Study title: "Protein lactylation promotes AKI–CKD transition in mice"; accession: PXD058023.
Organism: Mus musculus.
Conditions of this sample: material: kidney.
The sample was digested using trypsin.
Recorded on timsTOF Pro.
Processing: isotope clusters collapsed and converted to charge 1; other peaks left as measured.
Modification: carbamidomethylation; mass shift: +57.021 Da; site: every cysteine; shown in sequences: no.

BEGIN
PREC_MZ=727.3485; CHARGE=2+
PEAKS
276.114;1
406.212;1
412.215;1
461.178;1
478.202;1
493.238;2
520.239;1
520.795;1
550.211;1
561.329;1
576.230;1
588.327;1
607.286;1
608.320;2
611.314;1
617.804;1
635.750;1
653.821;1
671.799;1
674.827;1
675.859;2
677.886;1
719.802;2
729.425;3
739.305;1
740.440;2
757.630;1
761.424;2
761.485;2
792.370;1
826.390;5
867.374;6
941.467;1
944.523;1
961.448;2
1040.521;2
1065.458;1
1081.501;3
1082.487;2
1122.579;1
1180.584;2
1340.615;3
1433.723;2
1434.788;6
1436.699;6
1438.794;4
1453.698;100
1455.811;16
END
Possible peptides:
1. LCVK(+86.04)EMNSGMAK - 40%
Assigned peaks: y4 406.21 | y5 493.24 | y6 607.29 | y8 867.37 | b7 961.45 | y9 1081.50 | y10 1180.58 | y11 1340.62